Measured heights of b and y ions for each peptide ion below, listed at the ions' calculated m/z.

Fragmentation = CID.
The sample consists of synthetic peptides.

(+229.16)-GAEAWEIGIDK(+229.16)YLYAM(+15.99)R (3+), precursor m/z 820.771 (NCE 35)
595.334: 100 y(7)++
794.442: 33 y(11)++
873.430: 67 b(6)
896.488: 33 b(12)++
953.030: 33 b(13)++
987.521: 33 y(14)++
1070.080: 33 b(15)++
1143.598: 33 b(16)++
1271.647: 67 b(10)

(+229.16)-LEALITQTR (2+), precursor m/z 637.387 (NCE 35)
276.167: 4 y(2)
309.682: 1 y(5)++
343.254: 42 b(1)
366.224: 1 y(6)++
404.225: 6 y(3)
472.297: 91 b(2)
505.273: 25 y(4)
543.334: 47 b(3)
618.357: 32 y(5)
656.418: 94 b(4)
731.441: 31 y(6)
769.502: 98 b(5)
802.478: 88 y(7)
870.550: 36 b(6)
931.521: 100 y(8)
998.608: 19 b(7)
1099.656: 22 b(8)

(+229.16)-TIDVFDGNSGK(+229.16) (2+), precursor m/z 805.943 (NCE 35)
331.218: 9 b(1)
376.276: 4 y(1)
433.297: 6 y(2)
444.302: 8 b(2)
520.329: 8 y(3)
559.329: 77 b(3)
634.372: 4 y(4)
658.397: 22 b(4)
691.394: 100 y(5)
920.493: 78 b(6)
953.489: 25 y(7)
977.514: 2 b(7)
1052.557: 49 y(8)
1091.557: 5 b(8)
1167.584: 15 y(9)
1178.589: 3 b(9)
1235.611: 2 b(10)
1280.668: 8 y(10)

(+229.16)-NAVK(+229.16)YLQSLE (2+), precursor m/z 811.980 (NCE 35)
344.213: 10 b(1)
415.250: 12 b(2)
476.235: 1 y(4)
514.319: 11 b(3)
517.824: 29 b(5)++
574.366: 52 b(6)++
638.395: 93 b(7)++
681.911: 100 b(8)++
738.453: 51 b(9)++
752.383: 2 y(6)
871.577: 11 b(4)
1034.640: 10 b(5)
1109.640: 16 y(7)
1147.724: 14 b(6)
1208.709: 9 y(8)
1275.782: 4 b(7)
1279.746: 7 y(9)

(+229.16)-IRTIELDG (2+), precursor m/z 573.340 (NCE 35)
343.254: 1 b(1)
357.247: 1 b(4)++
421.768: 18 b(5)++
478.311: 8 b(6)++
499.355: 3 b(2)
535.824: 100 b(7)++
713.487: 1 b(4)
842.530: 3 b(5)
955.614: 2 b(6)

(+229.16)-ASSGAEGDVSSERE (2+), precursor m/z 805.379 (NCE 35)
301.207: 6 b(1)
304.162: 5 y(2)
388.239: 7 b(2)
433.204: 2 y(3)
475.271: 5 b(3)
520.236: 3 y(4)
532.293: 6 b(4)
603.330: 11 b(5)
607.268: 6 y(5)
706.337: 91 y(6)
731.852: 15 b(13)++
732.373: 40 b(6)
789.394: 4 b(7)
821.364: 2 y(7)
878.385: 25 y(8)
904.421: 100 b(8)
1003.489: 16 b(9)
1007.428: 5 y(9)
1078.465: 3 y(10)
1090.521: 6 b(10)
1135.486: 8 y(11)
1177.553: 3 b(11)
1222.518: 8 y(12)
1306.596: 11 b(12)
1309.550: 13 y(13)

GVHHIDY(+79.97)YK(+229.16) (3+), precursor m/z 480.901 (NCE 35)
157.097: 3 b(2)
216.111: 15 b(4)++
270.173: 6 y(2)++
294.156: 4 b(3)
330.167: 25 b(6)++
376.276: 100 y(1)
391.688: 4 y(3)++
431.215: 17 b(4)
449.201: 68 y(4)++
451.681: 96 b(7)++
505.743: 13 y(5)++
533.213: 25 b(8)++
539.339: 64 y(2)
544.299: 14 b(5)
574.273: 26 y(6)++
642.802: 69 y(7)++
659.326: 15 b(6)
782.369: 15 y(3)
897.396: 3 y(4)
902.356: 13 b(7)
1010.480: 3 y(5)

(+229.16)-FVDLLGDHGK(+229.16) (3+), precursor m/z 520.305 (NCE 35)
285.682: 63 y(3)++
343.195: 9 y(4)++
371.706: 26 y(5)++
376.276: 12 y(1)
377.239: 4 b(1)
428.248: 12 y(6)++
433.297: 100 y(2)
476.307: 22 b(2)
484.790: 73 y(7)++
542.303: 3 y(8)++
570.356: 16 y(3)
591.334: 73 b(3)
592.319: 31 b(9)++
685.383: 4 y(4)
704.418: 29 b(4)
742.405: 14 y(5)
817.502: 14 b(5)
855.489: 1 y(6)
874.524: 7 b(6)
989.551: 33 b(7)